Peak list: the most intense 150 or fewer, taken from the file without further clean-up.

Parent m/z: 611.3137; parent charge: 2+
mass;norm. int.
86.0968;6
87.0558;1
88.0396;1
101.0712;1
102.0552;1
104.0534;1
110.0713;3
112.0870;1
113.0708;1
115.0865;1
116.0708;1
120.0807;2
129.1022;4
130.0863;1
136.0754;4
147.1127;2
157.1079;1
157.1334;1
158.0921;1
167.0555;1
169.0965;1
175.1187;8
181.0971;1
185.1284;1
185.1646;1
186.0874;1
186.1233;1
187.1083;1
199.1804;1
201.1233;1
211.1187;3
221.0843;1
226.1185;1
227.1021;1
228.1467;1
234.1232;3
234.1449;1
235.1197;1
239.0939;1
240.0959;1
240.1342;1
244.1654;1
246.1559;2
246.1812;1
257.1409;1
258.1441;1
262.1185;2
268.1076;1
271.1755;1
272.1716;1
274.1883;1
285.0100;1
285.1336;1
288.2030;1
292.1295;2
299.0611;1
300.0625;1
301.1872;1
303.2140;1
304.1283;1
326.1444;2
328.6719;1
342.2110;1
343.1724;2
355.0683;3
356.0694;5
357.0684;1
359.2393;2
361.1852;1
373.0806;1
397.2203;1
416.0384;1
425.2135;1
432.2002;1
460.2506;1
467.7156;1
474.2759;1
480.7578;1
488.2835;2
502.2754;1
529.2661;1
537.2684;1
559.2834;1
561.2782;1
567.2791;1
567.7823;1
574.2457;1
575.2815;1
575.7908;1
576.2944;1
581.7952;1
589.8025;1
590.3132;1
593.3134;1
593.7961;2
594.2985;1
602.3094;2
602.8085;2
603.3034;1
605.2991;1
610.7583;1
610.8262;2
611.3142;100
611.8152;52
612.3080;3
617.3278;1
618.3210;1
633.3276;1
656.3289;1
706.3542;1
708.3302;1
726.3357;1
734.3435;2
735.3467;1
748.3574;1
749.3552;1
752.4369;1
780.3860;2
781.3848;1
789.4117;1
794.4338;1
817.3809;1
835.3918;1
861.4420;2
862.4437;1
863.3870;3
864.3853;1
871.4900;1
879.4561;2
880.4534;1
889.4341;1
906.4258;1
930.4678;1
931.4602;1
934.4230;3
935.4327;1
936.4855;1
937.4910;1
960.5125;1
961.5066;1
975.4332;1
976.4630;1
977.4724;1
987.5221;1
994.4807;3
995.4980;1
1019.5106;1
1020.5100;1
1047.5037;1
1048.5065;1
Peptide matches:
* ARDVYEEAIR (prob. 99%)
Elemental formula: C52H84N16O18
Monoisotopic mass: 1220.6149 Da
Error: -1.7 ppm
Explained intensity: 73%
Cleavages seen: 9 of 9
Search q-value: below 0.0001
Order not shown by the fragments: none
Assignments: 611.3142 -> precursor²⁺, 611.8152 -> precursor²⁺ iso1, 175.1187 -> y1, 86.0968 -> imm(L/I), 136.0754 -> imm(Y), 994.4807 -> y8, 934.4230 -> b8, 211.1187 -> b2-NH3, 863.3870 -> b7, 359.2393 -> y3, 780.3860 -> y6, 861.4420 -> y7-H2O, 488.2835 -> y4, 602.3094 -> precursor-H2O²⁺, 602.8085 -> precursor-H2O²⁺ iso1, 326.1444 -> b3-NH3, 879.4561 -> y7, 734.3435 -> b6, 343.1724 -> b3, 1047.5037 -> b9, 228.1467 -> b2, 1019.5106 -> a9, 271.1755 -> y2-NH3, 158.0921 -> y1-NH3, 935.4327 -> b8 iso1, 102.0552 -> imm(E), 862.4437 -> y7-H2O iso1, 617.3278 -> y5, 567.2791 -> y9-NH3²⁺, 976.4630 -> y8-H2O, 1048.5065 -> b9 iso1, 864.3853 -> b7 iso1, 432.2002 -> b7²⁺, 781.3848 -> y6 iso1, 1020.5100 -> a9 iso1, 112.0870 -> imm(R-NH3), 835.3918 -> a7, 735.3467 -> b6 iso1, 906.4258 -> a8, 605.2991 -> b5, 567.7823 -> y9-NH3²⁺ iso1, 425.2135 -> b4-NH3, 880.4534 -> y7 iso1, 575.7908 -> y9²⁺, 576.2944 -> y9²⁺ iso1, 157.1334 -> AI-CO internal, 342.2110 -> y3-NH3, 977.4724 -> y8-H2O iso1, 467.7156 -> b8²⁺, 288.2030 -> y2, 88.0396 -> imm(D), 706.3542 -> a6, 185.1284 -> AI internal, 157.1079 -> y1-H2O

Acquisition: The study's record names Homo sapiens and Mus musculus. Digestion of the proteins employed trypsin. Analysis was carried out on Q Exactive.